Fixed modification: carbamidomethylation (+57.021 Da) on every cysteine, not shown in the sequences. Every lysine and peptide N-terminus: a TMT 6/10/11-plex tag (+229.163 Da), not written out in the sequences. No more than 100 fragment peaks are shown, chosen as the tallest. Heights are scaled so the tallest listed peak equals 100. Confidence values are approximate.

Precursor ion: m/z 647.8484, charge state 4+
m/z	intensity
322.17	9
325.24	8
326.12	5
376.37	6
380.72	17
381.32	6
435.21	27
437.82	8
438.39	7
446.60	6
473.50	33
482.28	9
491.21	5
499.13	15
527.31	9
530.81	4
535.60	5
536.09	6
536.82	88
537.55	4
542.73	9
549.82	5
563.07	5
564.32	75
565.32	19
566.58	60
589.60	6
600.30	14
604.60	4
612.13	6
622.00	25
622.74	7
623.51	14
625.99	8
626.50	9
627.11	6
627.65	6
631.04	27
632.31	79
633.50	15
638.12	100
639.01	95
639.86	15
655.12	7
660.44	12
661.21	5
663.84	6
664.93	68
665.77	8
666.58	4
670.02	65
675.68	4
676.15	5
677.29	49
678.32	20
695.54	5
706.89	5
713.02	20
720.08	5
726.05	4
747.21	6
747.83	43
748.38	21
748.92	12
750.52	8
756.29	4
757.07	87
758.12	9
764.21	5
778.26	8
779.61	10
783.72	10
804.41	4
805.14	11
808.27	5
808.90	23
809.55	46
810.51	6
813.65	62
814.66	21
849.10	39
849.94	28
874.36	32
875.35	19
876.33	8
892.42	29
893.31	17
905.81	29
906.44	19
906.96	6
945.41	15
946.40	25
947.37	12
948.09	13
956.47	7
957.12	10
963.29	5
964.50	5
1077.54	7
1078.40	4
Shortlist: {"RFQPVNVEEPSIANTIEIM[Oxidation]R": "99%"}
Mods: oxidation on M19
Chemical formula: C110[13C]4H187N30[15N]O35S
Theoretical neutral mass: 2587.3631 Da
Matched intensity: 37%
Backbone bonds with an ion: 11 of 19
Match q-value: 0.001
Protein: Endopeptidase Clp ATP-binding chain C (PCC_0792, B1X5I7)
Position in protein: 334-353
Observed mass: 2587.364 Da
Order not shown by the fragments: R1-N6, V7-E8, P10-S11, M19-R20
Peak labels: 322.17 is y2+, 435.21 is y3+, 482.28 is y8++, 564.32 is y4+, 565.32 is y4+ isotope, 600.30 is b8++, 631.04 is y11++, 664.93 is b9++, 677.29 is y5+, 678.32 is y5+ isotope, 695.54 is y12++, 757.07 is b11++, 778.26 is y6+, 809.55 is y14++, 813.65 is b12++, 849.10 is b13++, 892.42 is y7+, 893.31 is y7+ isotope, 905.81 is b14++, 945.41 is y8-H2O+, 946.40 is y8-NH3+, 947.37 is y8-NH3+ isotope, 1077.54 is b17++

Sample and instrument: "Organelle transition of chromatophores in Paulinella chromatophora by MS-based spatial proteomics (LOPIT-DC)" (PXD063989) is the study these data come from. The sample material stems from Paulinella chromatophora. Spatial proteomics (LOPIT-DC) of the amoeba Paulinella chromatophora to map protein localisation, including the recently acquired photosynthetic chromatophore organelle. Four independent cultures were lysed and fractionated by differential ultracentrifugation into 10 fractions plus whole cell lysate, which were TMT-labelled and pooled per replicate. Conditions of this sample: material: cells; channels: 10 differential centrifugation fractions plus whole cell lysate. Proteins were digested with trypsin. Instrument = Orbitrap Fusion Lumos; fragmentation = CID. The fragment scans are low resolution (about ±0.5 m/z).